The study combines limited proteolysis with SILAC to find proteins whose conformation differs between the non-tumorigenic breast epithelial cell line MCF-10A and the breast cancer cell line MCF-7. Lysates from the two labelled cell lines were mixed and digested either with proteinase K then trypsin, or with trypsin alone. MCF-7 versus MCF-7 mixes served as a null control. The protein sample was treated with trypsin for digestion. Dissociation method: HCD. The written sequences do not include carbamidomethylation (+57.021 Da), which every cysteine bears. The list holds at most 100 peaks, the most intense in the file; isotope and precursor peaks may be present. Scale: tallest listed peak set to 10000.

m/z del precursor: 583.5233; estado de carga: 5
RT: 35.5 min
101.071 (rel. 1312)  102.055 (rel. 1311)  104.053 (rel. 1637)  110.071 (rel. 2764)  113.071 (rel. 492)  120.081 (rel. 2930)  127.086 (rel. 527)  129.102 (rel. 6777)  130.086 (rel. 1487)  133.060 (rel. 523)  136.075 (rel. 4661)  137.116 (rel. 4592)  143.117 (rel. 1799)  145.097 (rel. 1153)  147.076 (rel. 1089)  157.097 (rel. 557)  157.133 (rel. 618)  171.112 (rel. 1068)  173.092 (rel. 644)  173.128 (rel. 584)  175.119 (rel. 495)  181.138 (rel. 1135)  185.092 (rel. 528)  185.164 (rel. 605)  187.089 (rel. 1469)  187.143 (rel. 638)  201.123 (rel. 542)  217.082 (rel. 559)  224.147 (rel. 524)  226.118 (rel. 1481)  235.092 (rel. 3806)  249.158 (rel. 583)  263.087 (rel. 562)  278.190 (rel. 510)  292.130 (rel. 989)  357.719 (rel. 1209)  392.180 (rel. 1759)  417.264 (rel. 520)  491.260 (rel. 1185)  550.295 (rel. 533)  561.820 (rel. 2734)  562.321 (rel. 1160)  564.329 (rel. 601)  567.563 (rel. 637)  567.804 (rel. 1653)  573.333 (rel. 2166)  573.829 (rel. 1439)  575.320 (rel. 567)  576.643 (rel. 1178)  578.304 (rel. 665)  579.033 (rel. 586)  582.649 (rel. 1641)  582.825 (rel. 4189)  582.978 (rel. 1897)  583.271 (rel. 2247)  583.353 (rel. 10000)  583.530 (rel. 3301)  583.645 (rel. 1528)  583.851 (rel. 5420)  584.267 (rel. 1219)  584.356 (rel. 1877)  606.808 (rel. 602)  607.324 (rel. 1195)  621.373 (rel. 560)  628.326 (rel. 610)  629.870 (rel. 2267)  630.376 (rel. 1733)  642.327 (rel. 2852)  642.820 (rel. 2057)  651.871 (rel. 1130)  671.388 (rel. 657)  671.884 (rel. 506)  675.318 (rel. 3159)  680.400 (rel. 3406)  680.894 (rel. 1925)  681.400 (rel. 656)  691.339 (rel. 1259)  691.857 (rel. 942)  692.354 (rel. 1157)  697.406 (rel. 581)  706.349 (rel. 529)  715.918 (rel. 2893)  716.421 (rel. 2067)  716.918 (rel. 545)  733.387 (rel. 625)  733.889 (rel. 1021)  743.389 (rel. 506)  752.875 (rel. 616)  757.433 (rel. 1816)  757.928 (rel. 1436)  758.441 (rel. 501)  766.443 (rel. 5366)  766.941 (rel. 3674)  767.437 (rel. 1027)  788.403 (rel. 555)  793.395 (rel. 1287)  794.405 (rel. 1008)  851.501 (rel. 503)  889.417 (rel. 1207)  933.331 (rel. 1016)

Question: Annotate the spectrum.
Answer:
- imm Q, 101.071
- imm E, 102.055
- imm H, 110.071
- y1-H2O, 129.102
- y1-NH3, 130.086
- imm Y, 136.075
- a2, 157.133
- y2-NH3, 201.123
- b4 2+, 226.118
- int(KYQA), 491.260
- b5, 550.295
- y9-H2O 2+, 564.329
- y9 2+, 573.333
- y9 2+ iso1, 573.829
- b10 2+, 606.808
- b6, 607.324
- y10 2+, 629.870
- y10 2+ iso1, 630.376
- b11 2+, 642.327
- y11-H2O 2+, 671.388
- y11 2+, 680.400
- b12 2+, 691.857
- b12 2+ iso1, 692.354
- y12 2+, 715.918
- y12 2+ iso1, 716.421
- y12 2+ iso2, 716.918
- b13-H2O 2+, 733.387
- b13-H2O 2+ iso1, 733.889
- y13-H2O 2+, 757.433
- y13-H2O 2+ iso1, 757.928
- y13 2+, 766.443
- y13 2+ iso1, 766.941
- y13 2+ iso2, 767.437
- b7, 793.395
- b7 iso1, 794.405
- y15 2+, 851.501

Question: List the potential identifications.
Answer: LAHEVGWKYQAVTATLEEKRKEKAK
Estimated confidence: almost certain, 99%

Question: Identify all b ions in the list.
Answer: b4, b5, b6, b7, b10, b11 and b12.

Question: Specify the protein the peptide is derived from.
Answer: Large ribosomal subunit protein uL13 (RPL13A, P40429), residues 141 to 165.